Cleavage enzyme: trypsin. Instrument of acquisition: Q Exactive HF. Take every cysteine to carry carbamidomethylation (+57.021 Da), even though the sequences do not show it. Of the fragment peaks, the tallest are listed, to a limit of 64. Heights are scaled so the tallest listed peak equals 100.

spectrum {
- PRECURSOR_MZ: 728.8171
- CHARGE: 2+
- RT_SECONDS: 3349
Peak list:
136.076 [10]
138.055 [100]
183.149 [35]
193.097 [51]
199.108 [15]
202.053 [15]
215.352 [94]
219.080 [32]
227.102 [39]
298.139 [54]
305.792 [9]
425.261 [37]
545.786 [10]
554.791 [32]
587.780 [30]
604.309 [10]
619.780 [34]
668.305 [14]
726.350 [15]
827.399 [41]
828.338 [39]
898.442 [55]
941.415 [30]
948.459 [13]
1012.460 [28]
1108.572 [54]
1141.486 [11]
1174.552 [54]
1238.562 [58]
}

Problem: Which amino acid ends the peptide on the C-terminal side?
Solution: K (lysine).

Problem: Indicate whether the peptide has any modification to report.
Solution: Yes, the peptide bears oxidation on M2 and oxidation on M9.

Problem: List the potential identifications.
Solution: AM(ox)PEALCYM(ox)NPK
Reliability: 99%

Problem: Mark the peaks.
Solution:
* 136.076 = immonium Y
* 219.080 = b2
* 298.139 = int PEA
* 587.780 = y10-CH4SO++
* 604.309 = y5-CH4SO
* 619.780 = y10++
* 668.305 = y5
* 828.338 = y6
* 941.415 = y7
* 948.459 = y8-CH4SO
* 1012.460 = y8
* 1141.486 = y9
* 1174.552 = y10-CH4SO
* 1238.562 = y10

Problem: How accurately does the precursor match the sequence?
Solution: The error is 0.0 ppm, given a calculated m/z of 728.8171.

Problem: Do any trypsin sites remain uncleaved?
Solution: The peptide contains none.

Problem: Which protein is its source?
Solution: Periplasmic nitrate reductase (napA, B9L8L4, Nautilia profundicola), residues 849 to 860.

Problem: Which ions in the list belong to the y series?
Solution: y5, y6, y7, y8, y9 and y10.